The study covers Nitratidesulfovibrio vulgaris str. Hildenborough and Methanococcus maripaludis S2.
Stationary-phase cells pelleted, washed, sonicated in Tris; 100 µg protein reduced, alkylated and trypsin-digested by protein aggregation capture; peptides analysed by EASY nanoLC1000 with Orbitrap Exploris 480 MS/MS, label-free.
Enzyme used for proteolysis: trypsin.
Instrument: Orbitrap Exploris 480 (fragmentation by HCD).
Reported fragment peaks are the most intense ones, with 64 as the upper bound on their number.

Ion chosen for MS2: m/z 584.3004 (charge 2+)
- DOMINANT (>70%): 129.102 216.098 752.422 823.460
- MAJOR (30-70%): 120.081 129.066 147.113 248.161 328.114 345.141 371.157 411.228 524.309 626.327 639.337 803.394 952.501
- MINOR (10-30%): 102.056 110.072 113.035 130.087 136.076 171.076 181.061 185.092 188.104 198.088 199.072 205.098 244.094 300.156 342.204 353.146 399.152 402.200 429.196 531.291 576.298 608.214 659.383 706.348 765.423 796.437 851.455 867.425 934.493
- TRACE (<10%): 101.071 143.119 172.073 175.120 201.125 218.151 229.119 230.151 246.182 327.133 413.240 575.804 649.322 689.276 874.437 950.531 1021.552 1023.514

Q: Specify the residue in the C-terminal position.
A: Residue: lysine (K).

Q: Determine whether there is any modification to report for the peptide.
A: The answer is no.

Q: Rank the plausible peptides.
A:
  TNEALDLYTK - 99%

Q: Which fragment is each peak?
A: imm E 102.056; y1-H2O 129.102; y1-NH3 130.087; imm Y 136.076; y1 147.113; a2 188.104; b2-H2O 198.088; b2-NH3 199.072; internal LD-CO 201.125; b2 216.098; internal LD 229.119; y2-H2O 230.151; internal NE 244.094; y2 248.161; internal ALD 300.156; b3-H2O 327.133; b3-NH3 328.114; internal LDL 342.204; b3 345.141; b4-NH3 399.152; y3 411.228; internal ALDL 413.240; internal EALD 429.196; y4 524.309; y5 639.337; y6 752.422; y7 823.460; y8-H2O 934.493; y8 952.501

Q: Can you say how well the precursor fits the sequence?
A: Theoretical m/z = 584.2982, thus error = +3.7 ppm.

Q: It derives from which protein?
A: TPR repeat:ATP/GTP-binding site motif A (P-loop) (MMP0885, Q6LYV2, Methanococcus maripaludis), residues 229 to 238.